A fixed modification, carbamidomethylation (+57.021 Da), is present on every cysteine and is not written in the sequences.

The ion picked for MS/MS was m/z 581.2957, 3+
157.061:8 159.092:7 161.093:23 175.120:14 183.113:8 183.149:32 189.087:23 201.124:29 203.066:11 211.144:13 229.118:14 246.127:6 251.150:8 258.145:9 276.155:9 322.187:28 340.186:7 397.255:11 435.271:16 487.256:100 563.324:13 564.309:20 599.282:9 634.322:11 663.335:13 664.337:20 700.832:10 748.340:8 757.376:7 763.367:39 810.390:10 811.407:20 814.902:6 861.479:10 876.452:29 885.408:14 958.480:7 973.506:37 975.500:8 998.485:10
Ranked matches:
- IDISSDIIHCNNNVK | 0.90
Formula: C72H120N22O26S; Share of listed intensity explained: 14%; Cleavages seen: 5 of 14; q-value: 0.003; Precursor neutral mass: 1740.865 Da; Residues the ladder does not order: I1-D2, S4-I7, C10-K15
Ion assignments: y6 748.34 | y7 +H 885.41 | y8 +I 998.49 | y12^2 700.83 | y13^2 +I 757.38 | b2 +ID 229.12 | a2 201.12

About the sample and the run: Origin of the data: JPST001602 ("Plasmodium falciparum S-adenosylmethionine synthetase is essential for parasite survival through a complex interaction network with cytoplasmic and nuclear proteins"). Sample conditions: organism: Plasmodium falciparum; strain: NF54; extract: streptavidin pull-down of biotinylated proteins; method: nanoLC-MS/MS Orbitrap Exploris 480 DDA positive mode. The protease here was trypsin. Tandem mass spectra were obtained by HCD.